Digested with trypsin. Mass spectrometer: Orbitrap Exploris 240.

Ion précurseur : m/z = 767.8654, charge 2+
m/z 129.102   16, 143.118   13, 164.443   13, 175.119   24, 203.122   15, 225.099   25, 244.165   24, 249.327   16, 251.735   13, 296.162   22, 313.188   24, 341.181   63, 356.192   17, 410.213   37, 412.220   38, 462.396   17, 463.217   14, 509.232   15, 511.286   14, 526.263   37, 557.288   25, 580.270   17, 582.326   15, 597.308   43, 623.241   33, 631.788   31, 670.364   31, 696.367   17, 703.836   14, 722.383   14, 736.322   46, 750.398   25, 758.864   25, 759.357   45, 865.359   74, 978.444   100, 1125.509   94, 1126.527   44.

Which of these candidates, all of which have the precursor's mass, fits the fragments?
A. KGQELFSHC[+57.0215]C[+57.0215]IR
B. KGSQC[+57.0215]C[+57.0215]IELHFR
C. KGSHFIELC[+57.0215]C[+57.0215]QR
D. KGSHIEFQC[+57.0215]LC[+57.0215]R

Option: C; peptide: KGSHFIELC[+57.0215]C[+57.0215]QR. Matched b and y fragment ions: 1 for A, 2 for B, 10 for C and 5 for D.

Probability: 99%
Assignments: 175.119 = y1 | 623.241 = y4 | 736.322 = y5 | 865.359 = y6 | 978.444 = y7 | 1125.509 = y8 | 631.788 = y9++ | 410.213 = b4 | 557.288 = b5 | 670.364 = b6 | 758.864 = p-H2O++ | 759.357 = p-NH3++ | 225.099 = internal SH